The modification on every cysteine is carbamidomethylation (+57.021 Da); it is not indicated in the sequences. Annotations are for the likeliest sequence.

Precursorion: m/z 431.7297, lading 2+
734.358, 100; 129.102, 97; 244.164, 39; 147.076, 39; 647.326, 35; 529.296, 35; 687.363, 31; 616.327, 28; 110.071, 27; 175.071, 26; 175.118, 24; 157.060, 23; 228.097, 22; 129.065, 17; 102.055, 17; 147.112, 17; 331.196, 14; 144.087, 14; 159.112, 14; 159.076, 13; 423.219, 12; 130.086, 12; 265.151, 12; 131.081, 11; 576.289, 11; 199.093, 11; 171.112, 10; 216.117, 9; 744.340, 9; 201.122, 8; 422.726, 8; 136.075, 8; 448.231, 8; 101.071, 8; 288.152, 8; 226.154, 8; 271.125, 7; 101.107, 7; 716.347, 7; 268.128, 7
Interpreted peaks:
175.118: y1
448.231: y3
576.289: y4
647.326: y5
734.358: y6
716.347: y6-H2O
101.107: a1
422.726: prec-H2O²⁺
423.219: prec-NH3²⁺
101.071: immonium Q
Hits:
* KSAQCLR, near certain
Chemical formula: C34H63N13O11S; Calculated mass: 861.4491 Da; Precursor error: -4.9 ppm; Matched intensity: 27%; Bonds covered: 5 of 6; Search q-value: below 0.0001; Precursor neutral mass: 861.445 Da

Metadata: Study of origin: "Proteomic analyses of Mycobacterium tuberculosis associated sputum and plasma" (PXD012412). The study covers Mycobacterium tuberculosis and Homo sapiens. Experimental condition: extract: FASP tryptic digest. Proteins were cut into peptides with trypsin. Spectra from Q Exactive, fragmentation method HCD.